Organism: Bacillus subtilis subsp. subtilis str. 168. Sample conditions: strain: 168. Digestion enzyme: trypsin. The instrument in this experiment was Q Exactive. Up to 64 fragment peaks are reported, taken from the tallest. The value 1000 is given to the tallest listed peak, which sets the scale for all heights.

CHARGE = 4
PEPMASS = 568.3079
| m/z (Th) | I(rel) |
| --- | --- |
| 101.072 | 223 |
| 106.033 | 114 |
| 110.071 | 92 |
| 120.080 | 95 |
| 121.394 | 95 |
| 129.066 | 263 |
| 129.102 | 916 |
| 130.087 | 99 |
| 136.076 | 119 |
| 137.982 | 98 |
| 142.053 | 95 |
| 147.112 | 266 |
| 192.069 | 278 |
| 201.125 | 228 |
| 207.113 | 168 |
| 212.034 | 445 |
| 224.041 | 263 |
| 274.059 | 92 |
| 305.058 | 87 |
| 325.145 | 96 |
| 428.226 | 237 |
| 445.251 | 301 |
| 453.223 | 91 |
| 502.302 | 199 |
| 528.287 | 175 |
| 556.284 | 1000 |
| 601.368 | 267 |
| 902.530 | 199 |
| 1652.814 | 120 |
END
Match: RAEAQINENDKVSTIVNQIK
Conf.: 0.90
Other possibilities: nothing close
Monoisotopic mass: 2269.2026 Da; Precursor mass error: -0.1 ppm; Cleavages seen: 6 of 19; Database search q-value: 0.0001; From protein: Uncharacterized protein YmcA (ymcA, O31779); Residues: 31-50; Taxon: Bacillus subtilis; Measured neutral mass: 2269.202 Da; Order taken from the database: R1-A4, I6-V12, S13-I15, N17-I19
Matched peaks:
y1	147.11
y4	502.30
y5	601.37
y8	902.53
b4	428.23
b5	556.28
y1-18	129.10
y1-17	130.09
b15-17	1652.81
a5	528.29
imm(Q)	101.07